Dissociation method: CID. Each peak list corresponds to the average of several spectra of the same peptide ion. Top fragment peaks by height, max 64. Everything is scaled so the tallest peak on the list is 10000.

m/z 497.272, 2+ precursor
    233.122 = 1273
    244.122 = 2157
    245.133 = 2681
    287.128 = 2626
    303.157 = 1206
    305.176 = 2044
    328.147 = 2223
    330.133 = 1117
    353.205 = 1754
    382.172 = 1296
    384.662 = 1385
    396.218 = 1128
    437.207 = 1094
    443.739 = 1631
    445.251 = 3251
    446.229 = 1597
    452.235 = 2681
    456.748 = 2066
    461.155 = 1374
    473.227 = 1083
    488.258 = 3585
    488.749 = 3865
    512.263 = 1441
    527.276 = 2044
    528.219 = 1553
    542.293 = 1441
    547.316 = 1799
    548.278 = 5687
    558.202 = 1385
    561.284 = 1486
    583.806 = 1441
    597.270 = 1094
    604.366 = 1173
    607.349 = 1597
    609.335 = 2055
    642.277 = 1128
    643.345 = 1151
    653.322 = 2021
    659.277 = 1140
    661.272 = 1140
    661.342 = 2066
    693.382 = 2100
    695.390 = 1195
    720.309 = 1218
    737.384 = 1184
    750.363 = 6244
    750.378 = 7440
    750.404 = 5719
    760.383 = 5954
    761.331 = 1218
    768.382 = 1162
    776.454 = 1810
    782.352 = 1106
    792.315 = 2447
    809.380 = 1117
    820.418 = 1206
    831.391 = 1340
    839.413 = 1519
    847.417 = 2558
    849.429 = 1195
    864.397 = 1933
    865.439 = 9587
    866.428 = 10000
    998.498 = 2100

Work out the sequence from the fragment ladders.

Taking the precursor at m/z 497.272 with its charge of 2+, we get a neutral mass of 992.529 Da.

y-ion ladder, read starting at the C-terminus, from H2O plus a proton (19.018):
y? 305.176: +286.158 = an unresolved gap
y? 452.235: +147.059 = F
y? 693.382: +241.147 = a gap that fits L/I + Q (order open)
y? 750.404: +57.022 = G
y? 865.439: +115.035 = D
Remainder from the last y ion to MH+: 128.10 = K

With a proton (1.007) as the starting point, the b ladder from the N-terminus reads:
b2 244.122: +243.115 = a gap that fits D + K, or G + W, or R + S (order open)
b? 542.293: +298.171 = an unresolved gap
b? 760.383: +218.090 = a gap that fits A + F, or A + M(+15.99), or M + S (order open)
b? 847.417: +87.034 = S
From the end of the b ladder to the whole peptide (MH+, less water): 128.11 = K

Across the two ladders, b 760.383 to the complement of y 305.176: 71.02 = A

So far the sequence reads KDG[gap 241.147]FASK, with masses in place of the unread parts.

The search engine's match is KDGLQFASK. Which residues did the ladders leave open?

The gap of 241.147 is LQ, calculated 241.143.
Total: 992.529 Da calculated, 992.529 Da from the precursor.

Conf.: 0.99
Identified fragments: 305.176 y3, 452.235 y4, 693.382 y6, 750.404 y7, 865.439 y8, 244.122 b2, 542.293 b5, 760.383 b7, 847.417 b8, 396.218 b4-H2O, 488.258 parent-H2O(2+), 488.749 parent-NH3(2+), 446.229 internal-GLQF, 866.428 y8+i